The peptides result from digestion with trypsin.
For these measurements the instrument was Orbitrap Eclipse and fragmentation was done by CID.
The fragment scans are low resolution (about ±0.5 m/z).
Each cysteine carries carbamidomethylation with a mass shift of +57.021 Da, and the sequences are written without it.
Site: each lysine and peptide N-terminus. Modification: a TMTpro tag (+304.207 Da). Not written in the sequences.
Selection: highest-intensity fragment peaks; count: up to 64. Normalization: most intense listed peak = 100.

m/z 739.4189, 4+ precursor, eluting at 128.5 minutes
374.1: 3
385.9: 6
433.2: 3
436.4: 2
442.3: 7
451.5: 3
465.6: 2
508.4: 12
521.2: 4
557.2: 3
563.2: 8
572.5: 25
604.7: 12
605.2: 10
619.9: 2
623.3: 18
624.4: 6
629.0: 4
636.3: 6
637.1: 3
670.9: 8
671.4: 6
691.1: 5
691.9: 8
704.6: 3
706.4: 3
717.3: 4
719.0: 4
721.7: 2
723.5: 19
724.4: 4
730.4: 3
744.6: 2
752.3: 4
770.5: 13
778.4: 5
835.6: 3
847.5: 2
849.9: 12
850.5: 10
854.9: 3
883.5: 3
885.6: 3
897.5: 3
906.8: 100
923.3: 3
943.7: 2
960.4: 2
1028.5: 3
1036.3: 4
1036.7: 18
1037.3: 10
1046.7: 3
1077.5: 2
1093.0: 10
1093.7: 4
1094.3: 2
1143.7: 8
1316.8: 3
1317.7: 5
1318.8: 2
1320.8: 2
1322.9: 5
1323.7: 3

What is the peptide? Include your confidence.
FKLDLDFPNLPYLM[Oxidation]DGK (prob. 99%)

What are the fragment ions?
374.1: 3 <none>
385.9: 6 <none>
433.2: 3 <none>
436.4: 2 <none>
442.3: 7 <none>
451.5: 3 <y1>
465.6: 2 <none>
508.4: 12 <y2>
521.2: 4 <none>
557.2: 3 <none>
563.2: 8 <none>
572.5: 25 <y7 2+>
604.7: 12 <b5-H2O 2+>
605.2: 10 <none>
619.9: 2 <none>
623.3: 18 <y3>
624.4: 6 <y3 13C>
629.0: 4 <y8 2+>
636.3: 6 <none>
637.1: 3 <none>
670.9: 8 <none>
671.4: 6 <none>
691.1: 5 <none>
691.9: 8 <none>
704.6: 3 <none>
706.4: 3 <none>
717.3: 4 <none>
719.0: 4 <none>
721.7: 2 <none>
723.5: 19 <none>
724.4: 4 <none>
730.4: 3 <none>
744.6: 2 <none>
752.3: 4 <none>
770.5: 13 <y4>
778.4: 5 <none>
835.6: 3 <none>
847.5: 2 <none>
849.9: 12 <b9 2+>
850.5: 10 <none>
854.9: 3 <none>
883.5: 3 <y5>
885.6: 3 <none>
897.5: 3 <none>
906.8: 100 <b10 2+>
923.3: 3 <none>
943.7: 2 <none>
960.4: 2 <none>
1028.5: 3 <none>
1036.3: 4 <y15 2+>
1036.7: 18 <b12 2+>
1037.3: 10 <none>
1046.7: 3 <y6>
1077.5: 2 <none>
1093.0: 10 <b13 2+>
1093.7: 4 <none>
1094.3: 2 <none>
1143.7: 8 <y7>
1316.8: 3 <none>
1317.7: 5 <none>
1318.8: 2 <none>
1320.8: 2 <none>
1322.9: 5 <b6-H2O>
1323.7: 3 <b6-H2O 13C>

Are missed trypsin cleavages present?
The chain stayed uncut after K2, which makes 1.

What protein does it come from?
Glutathione S-transferase Mu 5 (Gstm5, P48774), residues 54 to 70.